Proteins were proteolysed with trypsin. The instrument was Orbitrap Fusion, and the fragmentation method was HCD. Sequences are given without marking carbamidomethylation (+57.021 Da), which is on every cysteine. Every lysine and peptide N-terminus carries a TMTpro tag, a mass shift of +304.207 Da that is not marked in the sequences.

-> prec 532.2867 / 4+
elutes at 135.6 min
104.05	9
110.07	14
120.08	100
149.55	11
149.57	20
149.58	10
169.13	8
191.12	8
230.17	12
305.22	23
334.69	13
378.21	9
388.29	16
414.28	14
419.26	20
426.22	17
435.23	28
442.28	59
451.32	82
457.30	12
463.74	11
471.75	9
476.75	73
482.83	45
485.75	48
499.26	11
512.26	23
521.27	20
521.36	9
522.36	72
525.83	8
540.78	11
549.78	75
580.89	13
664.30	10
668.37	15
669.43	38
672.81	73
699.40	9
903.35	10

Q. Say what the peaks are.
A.
immonium M: 104.05
immonium H: 110.07
immonium F: 120.08
cleaved tag: 305.22
b3++: 334.69
b4++: 378.21
a1: 414.28
b5-H2O++: 426.22
b5++: 435.23
b1: 442.28
y1: 451.32
b6-H2O++: 476.75
b6++: 485.75
b7-H2O++: 512.26
b7++: 521.27
y2: 522.36
b8-H2O++: 540.78
b8++: 549.78
b10-NH3++: 664.30
b3: 668.37
y3: 669.43
b10++: 672.81

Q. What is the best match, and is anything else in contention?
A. HPESNTAGMDIFAK (prob. 0.99)

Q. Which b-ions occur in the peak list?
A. b1, b3, b4, b5, b6, b7, b8 and b10.

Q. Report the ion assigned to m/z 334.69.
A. The identity of the m/z 334.69 peak is b3++: the first 3 residues (HPE), charge 2+.

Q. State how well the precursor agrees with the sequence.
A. Calculated m/z: 532.2854; error: +2.5 ppm.